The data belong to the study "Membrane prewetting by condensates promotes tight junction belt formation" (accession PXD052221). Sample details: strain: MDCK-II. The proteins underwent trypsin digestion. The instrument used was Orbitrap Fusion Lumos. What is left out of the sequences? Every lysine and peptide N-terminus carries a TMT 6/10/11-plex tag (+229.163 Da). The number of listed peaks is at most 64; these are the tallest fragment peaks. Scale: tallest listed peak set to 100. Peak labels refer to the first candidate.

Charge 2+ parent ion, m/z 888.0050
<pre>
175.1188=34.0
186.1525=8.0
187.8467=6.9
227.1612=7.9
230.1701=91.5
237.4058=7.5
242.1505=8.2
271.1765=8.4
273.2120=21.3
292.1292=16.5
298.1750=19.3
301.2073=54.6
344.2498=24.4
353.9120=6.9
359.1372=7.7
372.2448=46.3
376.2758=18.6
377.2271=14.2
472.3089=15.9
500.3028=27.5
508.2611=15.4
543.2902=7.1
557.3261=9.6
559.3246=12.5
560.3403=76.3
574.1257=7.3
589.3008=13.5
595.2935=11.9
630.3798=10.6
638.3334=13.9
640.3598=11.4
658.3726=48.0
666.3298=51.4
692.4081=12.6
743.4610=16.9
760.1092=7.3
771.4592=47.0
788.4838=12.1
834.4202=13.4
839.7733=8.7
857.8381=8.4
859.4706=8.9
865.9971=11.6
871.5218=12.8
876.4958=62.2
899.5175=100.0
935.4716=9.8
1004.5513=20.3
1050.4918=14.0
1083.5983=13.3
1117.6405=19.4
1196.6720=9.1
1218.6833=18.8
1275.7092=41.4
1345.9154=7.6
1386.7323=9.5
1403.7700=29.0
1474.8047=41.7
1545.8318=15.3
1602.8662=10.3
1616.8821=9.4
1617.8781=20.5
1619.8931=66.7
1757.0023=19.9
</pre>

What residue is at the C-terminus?
Arginine (R).

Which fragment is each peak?
y1 +R (175.1188), y5 (692.4081), y7 +PS (876.4958), y8 +Q (1004.5513), y9 +L (1117.6405), y9++ (559.3246), y10 +T (1218.6833), y11 +G (1275.7092), y12 +Q (1403.7700), y13 +A (1474.8047), b1 +A (301.2073), b2 +A (372.2448), b3 +Q (500.3028), b4 +G (557.3261), b5 +T (658.3726), b6 +L (771.4592), b7 +Q (899.5175), b9 +PS (1083.5983), b10 +L (1196.6720), y2-NH3 (271.1765), y7-NH3 (859.4706), y12-NH3 (1386.7323), b5-H2O (640.3598), a1 (273.2120), a2 (344.2498), a3 (472.3089), a5 (630.3798), a6 (743.4610), a7 (871.5218), LQ internal (242.1505), YQ internal (292.1292), PSL internal (298.1750), PSLYQ internal (589.3008), intact tag (230.1701)

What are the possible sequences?
AAQGTLQPSLYQIR
Probability: 99%
Other possibilities: -

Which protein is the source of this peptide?
Protein flightless-1 homolog (FLII, A0A8C0LY67), residues 1051 to 1064.